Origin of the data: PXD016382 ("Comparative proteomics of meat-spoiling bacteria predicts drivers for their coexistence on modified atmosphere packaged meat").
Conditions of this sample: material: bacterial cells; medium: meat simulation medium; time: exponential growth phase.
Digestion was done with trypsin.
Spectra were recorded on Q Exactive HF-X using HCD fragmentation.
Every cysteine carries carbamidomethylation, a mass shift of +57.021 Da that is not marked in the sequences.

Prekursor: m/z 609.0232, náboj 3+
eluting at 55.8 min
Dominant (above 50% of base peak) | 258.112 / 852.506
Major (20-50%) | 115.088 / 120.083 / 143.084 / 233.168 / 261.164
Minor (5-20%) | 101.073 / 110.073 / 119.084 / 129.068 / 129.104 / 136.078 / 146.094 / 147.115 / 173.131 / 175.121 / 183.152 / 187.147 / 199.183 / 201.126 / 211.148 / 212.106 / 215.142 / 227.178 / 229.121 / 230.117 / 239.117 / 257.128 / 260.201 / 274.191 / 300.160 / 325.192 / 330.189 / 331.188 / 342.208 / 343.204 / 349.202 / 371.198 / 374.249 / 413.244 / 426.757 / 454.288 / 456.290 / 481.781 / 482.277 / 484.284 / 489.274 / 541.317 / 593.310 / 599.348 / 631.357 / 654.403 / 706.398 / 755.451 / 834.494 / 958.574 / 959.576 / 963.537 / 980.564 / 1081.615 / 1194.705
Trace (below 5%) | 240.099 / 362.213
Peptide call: AADLLFLTQPTISGHIK [99%]
Formula: C84H137N21O24; Precursor mass error: +18.2 ppm; Backbone bonds with an ion: 14 of 16; Observed mass: 1824.048 Da; Order taken from the database: G14-H15
Ions assigned: imm Q 101.073, imm H 110.073, a2+ 115.088, imm F 120.083, y1-H2O+ 129.104, b2+ 143.084, y1+ 147.115, IS-CO internal 173.131, LT-CO internal 187.147, LL-CO internal 199.183, IS internal 201.126, LT internal 215.142, LL internal 227.178, DL internal 229.121, a3+ 230.117, LF-CO internal 233.168, b3-H2O+ 240.099, b3+ 258.112, y2+ 260.201, LF internal 261.164, ADL internal 300.160, DLL internal 342.208, a4+ 343.204, FLT internal 362.213, b4+ 371.198, LLF internal 374.249, ADLL internal 413.244, y8++ 426.757, y4+ 454.288, a5+ 456.290, y9-H2O++ 481.781, y9-NH3++ 482.277, b5+ 484.284, DLLF internal 489.274, y5+ 541.317, PTISGH internal 593.310, b6+ 631.357, y6+ 654.403, y7+ 755.451, y8-H2O+ 834.494, y8+ 852.506, y9-NH3+ 963.537, y9+ 980.564, y10+ 1081.615, y11+ 1194.705